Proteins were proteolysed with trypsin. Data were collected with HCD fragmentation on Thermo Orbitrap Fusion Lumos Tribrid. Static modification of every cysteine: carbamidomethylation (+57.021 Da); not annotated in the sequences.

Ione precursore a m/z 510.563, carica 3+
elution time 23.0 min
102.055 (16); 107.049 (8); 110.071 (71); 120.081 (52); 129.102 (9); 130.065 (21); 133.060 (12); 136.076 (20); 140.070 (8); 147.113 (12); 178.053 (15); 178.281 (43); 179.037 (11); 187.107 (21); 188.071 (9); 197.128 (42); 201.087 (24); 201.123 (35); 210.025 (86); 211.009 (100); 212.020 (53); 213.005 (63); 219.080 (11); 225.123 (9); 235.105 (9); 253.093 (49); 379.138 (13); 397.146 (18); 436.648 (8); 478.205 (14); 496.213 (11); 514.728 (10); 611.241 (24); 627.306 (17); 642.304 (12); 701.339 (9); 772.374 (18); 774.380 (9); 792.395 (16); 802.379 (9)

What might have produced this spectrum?
  HDGSVDFNRPWEA, 0.99

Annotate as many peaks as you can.
772.37 [y6] | 253.09 [b2] | 397.15 [b4] | 496.21 [b5] | 611.24 [b6] | 514.73 [b9²⁺] | 201.09 [y2-H2O] | 379.14 [b4-H2O] | 478.21 [b5-H2O] | 102.06 [Imm-E] | 110.07 [Imm-H] | 120.08 [Imm-F]